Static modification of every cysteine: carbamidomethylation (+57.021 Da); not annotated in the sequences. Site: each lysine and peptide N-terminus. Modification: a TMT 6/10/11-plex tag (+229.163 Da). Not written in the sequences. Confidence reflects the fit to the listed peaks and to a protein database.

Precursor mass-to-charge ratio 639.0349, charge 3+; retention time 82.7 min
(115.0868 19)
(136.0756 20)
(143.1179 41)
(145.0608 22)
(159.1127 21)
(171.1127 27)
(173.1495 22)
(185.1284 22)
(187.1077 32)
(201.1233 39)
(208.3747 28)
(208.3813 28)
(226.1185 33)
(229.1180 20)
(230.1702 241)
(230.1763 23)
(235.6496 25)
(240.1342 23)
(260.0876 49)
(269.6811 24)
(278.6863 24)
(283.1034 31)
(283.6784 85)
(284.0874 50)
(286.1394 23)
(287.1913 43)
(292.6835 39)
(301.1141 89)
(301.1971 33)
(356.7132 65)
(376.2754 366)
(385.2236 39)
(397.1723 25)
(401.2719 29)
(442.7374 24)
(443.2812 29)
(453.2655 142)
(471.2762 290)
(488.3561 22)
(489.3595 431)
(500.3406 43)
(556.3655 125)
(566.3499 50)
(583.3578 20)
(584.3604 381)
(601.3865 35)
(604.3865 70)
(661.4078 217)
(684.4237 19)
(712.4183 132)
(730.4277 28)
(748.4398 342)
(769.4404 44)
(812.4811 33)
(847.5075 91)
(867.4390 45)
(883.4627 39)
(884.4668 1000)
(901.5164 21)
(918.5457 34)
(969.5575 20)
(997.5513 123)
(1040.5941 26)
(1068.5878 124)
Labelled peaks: {"int(AV-CO)": 143.1179, "int(SG)": 145.0608, "int(VS-CO)": 159.1127, "int(AV)": 171.1127, "int(LA)": 185.1284, "int(VS)": 187.1077, "int(SL)": 201.1233, "int(DL)": 229.1180, "whole tag": 230.1702, "int(SGD)": 260.0876, "int(GDL)": 286.1394, "b1": 287.1913, "int(QGD)": 301.1141, "y1": 376.2754, "a3": 443.2812, "b3-H2O": 453.2655, "b3": 471.2762, "y2": 489.3595, "a4": 556.3655, "b4-H2O": 566.3499, "b4": 584.3604, "y3": 604.3865, "y4": 661.4078, "a5": 684.4237, "b5": 712.4183, "y5-H2O": 730.4277, "y5": 748.4398, "b6": 769.4404, "y6": 847.5075, "b7-NH3": 867.4390, "b7": 884.4668, "y7-NH3": 901.5164, "y7": 918.5457, "a8": 969.5575, "b8": 997.5513, "a9": 1040.5941, "b9": 1068.5878}
Putative IDs:
- GPSLQGDLAVSGDIK (firm, 99%)
PTMs: only the fixed ones; Elemental formula: C78[13C]8H145N19[15N]2O27; Monoisotopic mass: 1914.0828 Da; Precursor error: +0.0 ppm; Bond coverage: 13 of 14

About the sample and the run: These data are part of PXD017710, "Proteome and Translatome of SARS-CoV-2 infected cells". Sampled organism(s): Homo sapiens. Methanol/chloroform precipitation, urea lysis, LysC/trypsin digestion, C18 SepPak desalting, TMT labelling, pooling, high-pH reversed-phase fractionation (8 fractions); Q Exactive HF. The sample: run type: fraction series; material: cells; fraction: 4. The digesting enzyme was trypsin. For these measurements the instrument was Q Exactive HF and fragmentation was done by HCD.